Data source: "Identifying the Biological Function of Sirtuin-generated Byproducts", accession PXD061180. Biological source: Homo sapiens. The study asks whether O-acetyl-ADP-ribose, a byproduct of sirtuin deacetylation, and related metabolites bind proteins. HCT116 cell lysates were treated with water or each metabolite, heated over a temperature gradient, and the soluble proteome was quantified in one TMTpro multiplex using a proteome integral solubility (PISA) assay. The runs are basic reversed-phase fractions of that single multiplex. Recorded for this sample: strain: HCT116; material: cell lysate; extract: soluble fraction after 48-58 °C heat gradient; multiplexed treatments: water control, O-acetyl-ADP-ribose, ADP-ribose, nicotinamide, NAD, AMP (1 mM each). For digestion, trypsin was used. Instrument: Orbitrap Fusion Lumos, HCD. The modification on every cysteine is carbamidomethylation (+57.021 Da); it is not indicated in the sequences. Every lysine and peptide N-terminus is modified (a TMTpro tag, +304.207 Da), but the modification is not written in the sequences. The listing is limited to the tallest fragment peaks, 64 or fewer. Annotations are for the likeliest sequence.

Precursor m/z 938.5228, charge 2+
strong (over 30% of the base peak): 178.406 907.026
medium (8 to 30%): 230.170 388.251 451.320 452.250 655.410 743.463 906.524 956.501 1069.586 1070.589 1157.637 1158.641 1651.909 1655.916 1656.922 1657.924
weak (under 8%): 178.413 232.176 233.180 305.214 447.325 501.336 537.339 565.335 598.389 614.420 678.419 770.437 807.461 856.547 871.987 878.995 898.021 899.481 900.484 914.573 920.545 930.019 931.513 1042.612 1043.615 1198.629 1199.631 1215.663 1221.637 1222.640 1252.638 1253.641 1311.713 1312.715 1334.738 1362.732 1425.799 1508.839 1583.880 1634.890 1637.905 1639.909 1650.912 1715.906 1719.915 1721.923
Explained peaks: 655.410 (y(3)); 956.501 (y(6)); 451.320 (y(1)); 743.463 (b(4)-CH4SO); 906.524 (precursor-CH4SO++); 1070.589 (y(7) iso1); 452.250 (b(1)); 1069.586 (y(7)); 1157.637 (b(8)-CH4SO); 1199.631 (y(8) iso1); 305.214 (tag ion); 770.437 (y(4)); 807.461 (b(4)); 856.547 (b(5)-CH4SO); 614.420 (b(3)-CH4SO); 501.336 (b(2)-CH4SO); 565.335 (b(2)); 1198.629 (y(8)); 1222.640 (b(8) iso1); 678.419 (b(3)); 1311.713 (y(9)); 1221.637 (b(8)); 920.545 (b(5)); 1043.615 (b(7)-CH4SO iso1); 1042.612 (b(7)-CH4SO); 598.389 (y(2)); 900.484 (y(5) iso1); 899.481 (y(5)); 537.339 (a(2))
Candidate sequences: {"M(ox)ILELGEDGFK": "99%"}
Modifications: oxidation on M1; Formula: C72[13C]14H140N14[15N]4O25S; Precursor mass error: +0.1 ppm; Share of listed intensity explained: 38%; Species: Homo sapiens; Measured neutral mass: 1875.031 Da; Residues the ladder does not order: none